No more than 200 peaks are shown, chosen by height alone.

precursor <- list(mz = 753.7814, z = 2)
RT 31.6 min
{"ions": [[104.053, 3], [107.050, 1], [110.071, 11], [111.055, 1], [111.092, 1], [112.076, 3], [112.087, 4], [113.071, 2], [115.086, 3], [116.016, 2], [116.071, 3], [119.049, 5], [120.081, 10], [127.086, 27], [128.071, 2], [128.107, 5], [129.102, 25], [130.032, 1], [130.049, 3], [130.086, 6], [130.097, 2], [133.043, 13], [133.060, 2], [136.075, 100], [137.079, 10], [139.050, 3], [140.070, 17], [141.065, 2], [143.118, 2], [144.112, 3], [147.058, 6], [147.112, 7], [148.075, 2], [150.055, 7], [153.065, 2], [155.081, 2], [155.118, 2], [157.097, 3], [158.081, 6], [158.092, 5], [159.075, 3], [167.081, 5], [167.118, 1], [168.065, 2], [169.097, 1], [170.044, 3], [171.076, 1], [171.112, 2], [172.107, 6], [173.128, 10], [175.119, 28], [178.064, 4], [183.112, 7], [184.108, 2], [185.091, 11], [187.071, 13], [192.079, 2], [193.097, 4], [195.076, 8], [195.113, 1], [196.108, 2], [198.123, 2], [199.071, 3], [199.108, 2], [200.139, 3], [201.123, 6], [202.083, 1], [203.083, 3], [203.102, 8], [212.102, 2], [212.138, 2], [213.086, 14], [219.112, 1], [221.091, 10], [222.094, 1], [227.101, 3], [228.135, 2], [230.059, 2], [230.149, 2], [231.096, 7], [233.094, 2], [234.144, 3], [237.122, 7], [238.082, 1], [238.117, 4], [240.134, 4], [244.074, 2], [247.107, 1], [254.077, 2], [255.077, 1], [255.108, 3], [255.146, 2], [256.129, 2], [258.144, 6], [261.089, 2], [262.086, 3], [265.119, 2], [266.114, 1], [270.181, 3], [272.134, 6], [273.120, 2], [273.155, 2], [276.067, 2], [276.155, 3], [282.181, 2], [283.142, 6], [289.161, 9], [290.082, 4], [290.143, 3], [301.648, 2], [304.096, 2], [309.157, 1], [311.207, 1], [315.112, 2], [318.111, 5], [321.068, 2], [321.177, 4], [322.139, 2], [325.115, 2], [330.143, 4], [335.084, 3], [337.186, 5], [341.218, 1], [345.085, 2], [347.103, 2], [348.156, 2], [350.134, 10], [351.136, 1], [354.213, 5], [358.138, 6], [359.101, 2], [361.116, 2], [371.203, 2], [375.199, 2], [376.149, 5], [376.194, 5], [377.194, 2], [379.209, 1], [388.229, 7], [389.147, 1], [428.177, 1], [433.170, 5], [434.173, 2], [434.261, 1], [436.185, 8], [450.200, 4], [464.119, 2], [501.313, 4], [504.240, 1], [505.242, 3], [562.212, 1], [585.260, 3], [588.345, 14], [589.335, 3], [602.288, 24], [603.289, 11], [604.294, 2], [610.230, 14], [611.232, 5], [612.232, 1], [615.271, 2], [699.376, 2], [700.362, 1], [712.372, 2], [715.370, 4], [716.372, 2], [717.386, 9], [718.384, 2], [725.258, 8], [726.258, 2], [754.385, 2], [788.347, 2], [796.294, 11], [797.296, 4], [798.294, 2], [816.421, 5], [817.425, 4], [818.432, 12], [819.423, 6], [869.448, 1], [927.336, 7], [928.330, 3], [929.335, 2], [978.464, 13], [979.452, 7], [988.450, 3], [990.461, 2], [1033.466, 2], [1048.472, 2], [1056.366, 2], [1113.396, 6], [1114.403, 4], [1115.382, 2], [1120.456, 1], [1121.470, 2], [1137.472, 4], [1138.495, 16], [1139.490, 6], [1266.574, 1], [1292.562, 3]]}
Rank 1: ETYGEMADC[+71.0371]C[+57.0215]EK
Est. probability: 90%
Matched intensity: 32% | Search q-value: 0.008 | Taxon: Vicugna pacos | Precursor neutral mass: 1505.548 Da | Residues the ladder does not order: E1-T2
Ions assigned:
104.05,immonium M
129.10,y1-H2O
130.09,y1-NH3
133.04,immonium C(cam)
136.08,immonium Y
137.08,immonium Y iso1
147.11,y1
203.10,a2
213.09,b2-H2O
231.10,b2
258.14,y2-H2O
276.16,y2
318.11,internal-GEM
322.14,internal-TYG
350.13,internal-YGE
351.14,internal-YGE iso1
361.12,internal-ADC[+71.0371]
376.15,b3-H2O
389.15,internal-GEMA
433.17,b4-H2O
434.17,b4-H2O iso1
436.19,y3
562.21,b5-H2O
610.23,y4
611.23,y4 iso1
612.23,y4 iso2
725.26,y5
726.26,y5 iso1
796.29,y6
797.30,y6 iso1
798.29,y6 iso2
927.34,y7
1056.37,y8
1113.40,y9
1114.40,y9 iso1

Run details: Sampled organism(s): Vicugna pacos. Experimental condition: material: follicular fluid; time: preovulatory (7-9 mm follicles). Enzyme used for proteolysis: trypsin. Data were collected with HCD fragmentation on Q Exactive.